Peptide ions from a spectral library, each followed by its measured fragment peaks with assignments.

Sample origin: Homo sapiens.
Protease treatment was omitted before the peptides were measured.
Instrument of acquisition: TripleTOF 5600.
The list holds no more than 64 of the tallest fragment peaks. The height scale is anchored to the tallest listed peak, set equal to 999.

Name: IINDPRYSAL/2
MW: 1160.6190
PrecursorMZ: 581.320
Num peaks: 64
86.0980 338 Imm-L/I
199.1810 475 a2
203.1390 11 y2
227.1730 70 b2
227.1890 41
230.0780 16 int. ND
237.1370 48
254.1600 25 int. PR
263.1940 35
303.1440 12
341.2160 29 b3
343.1620 19 int. IND
400.1930 16
400.2090 12
403.1560 12
417.2170 12
456.2480 39 b4
483.2270 11 int. NDPR
487.2310 18
502.2730 16
504.2520 16 int. PRYS
504.2630 19
547.2960 51
575.2890 25 int. PRYSA
575.3140 14
575.3240 11
593.3080 47
593.3230 27
688.3580 17
688.3760 46 y6-H2O
706.3500 24
706.3880 999 y6
706.4480 29
706.4620 16
707.3780 29
707.4050 34
804.3520 12
804.3630 12
821.3970 13
821.4080 12
821.4210 28 y7
917.4310 21
917.4550 22 y8-H2O
935.4370 140
935.4530 216 y8
935.4670 163
935.5280 29
959.5010 19 b8
973.4280 13
1013.5240 12 b9-NH3
1030.4930 14
1030.5300 39 b9
1030.5460 26
1048.5179 24
1048.5389 58 y9
1048.5670 44
1059.5070 17
1125.5980 12
1143.5620 13
1161.5820 27
1161.6740 29
1161.7020 12
1429.6300 12
1431.5730 16
Est. probability: 99%

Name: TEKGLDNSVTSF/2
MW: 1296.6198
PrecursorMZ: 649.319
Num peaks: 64
72.0850 261
129.1050 182
161.0930 277 int. TS-CO
166.0870 641 y1
171.0870 244
189.0880 383 int. TS
203.1010 317 a2
207.1150 250
235.1090 292 y2-H2O
239.1590 292
253.1190 999 y2
264.1390 111
270.1460 149
308.1280 114
318.1490 153
354.1730 234 y3
396.1970 146
398.2010 152 b4-H2O
400.6920 121
416.2160 199 b4
461.1890 208
464.2260 167 b9-NH3^2
485.2340 160
487.2050 127
493.2920 161
510.2630 172
523.2390 215
527.2530 111
529.3090 346
544.2360 170
553.2500 114
562.7560 115
583.2560 178
615.3110 181
628.2570 122
631.3200 410
639.3220 123
644.3250 406 b6
696.3800 188
698.3640 326
714.3640 380
752.3890 137
758.3530 137
797.4140 198
815.4340 150
827.3850 663 b8-H2O
830.3800 201
845.3970 751 b8
898.4800 154
899.4700 208
909.4350 234
916.4740 209 a9
927.4730 315
931.4750 237
944.4740 785 b9
951.4520 159
1027.5389 739
1043.5150 110
1045.5210 221 b10
1067.5490 259 y10
1096.5260 169
1114.5430 514 b11-H2O
1132.5510 114 b11
1137.6510 229
Est. probability: 99%

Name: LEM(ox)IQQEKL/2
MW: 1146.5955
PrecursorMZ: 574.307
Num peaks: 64
86.0970 379 Imm-L/I
86.1000 628
129.1040 928
201.1460 202
215.1350 524
215.1390 808 a2
215.1440 330
233.1330 521
240.1420 318
243.1290 283
243.1380 460 b2
260.1970 361 y2
260.2030 401
333.1570 221
372.1620 367 b3-H2O
386.1650 370 int. QQE
389.1810 278
389.2040 431
389.2330 448 y3
390.1710 808 b3
453.2520 206
485.2600 313
499.2720 435
513.2410 247
535.2620 227
537.2700 406
607.2920 232
609.3280 232
627.3290 236
628.3250 515 y5-NH3
645.3510 444 y5
645.3640 774
735.3010 404
758.4170 377
758.4290 283
758.4390 471 y6
758.4510 377
765.2900 268
841.4790 688 y7-CH4SO
841.4990 393
888.4150 201 b7
888.4470 201 y7-NH3
888.4860 201
905.4640 608
905.4870 999 y7
970.5300 209
975.3980 210
999.5640 347
1016.5010 486 b8
1023.5420 214
1033.4659 380
1033.5870 733
1033.6110 332
1034.5129 215
1034.5229 215 y8
1034.5450 430
1045.5410 216
1083.5940 461
1083.6071 513
1093.4919 331
1129.5900 416
1147.5050 678
1147.6650 565
1147.7100 339
Est. probability: 99%

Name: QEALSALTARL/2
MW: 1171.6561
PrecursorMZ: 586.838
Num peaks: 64
86.0990 189 Imm-L/I
165.1180 41
167.0850 57
195.0740 56
212.1030 136
213.0870 40
213.0930 44
230.1100 60
230.1160 54 a2
240.0930 96
240.1020 90 b2-H2O
254.1490 44 int. ALS-H2O
271.1770 60 y2-NH3
272.1600 68 int. ALS
312.1190 143 b3-NH3
329.1450 117 b3
329.1520 93
359.2400 54 y3
397.2070 50
397.2150 55
421.2270 51
423.1840 41
423.2110 49
425.2030 115 b4-NH3
460.2870 192 y4
460.3100 39
479.2100 50
494.2200 65
512.2350 43 b5-NH3
512.2440 61
515.2800 138
521.2920 72 b10^2
565.2710 41
573.3580 77
573.3740 180 y5
573.3900 49
577.8470 209
618.3680 57
621.2670 60
621.2810 44
644.3980 108
644.4170 145 y6
644.4330 87
693.4030 46
731.4300 373
731.4440 604 y7
844.5100 122
844.5350 85 y8
849.4150 96
883.4560 42
915.5390 128
915.5610 313 y9
1023.5440 39 b10-H2O
1041.5620 60 b10
1041.6000 39
1044.5930 39 y10
1061.6429 52
1136.6360 111
1154.6510 999
1172.5900 41
1172.6121 41
1172.6281 63
1172.6530 60
1172.6740 135
Est. probability: 99%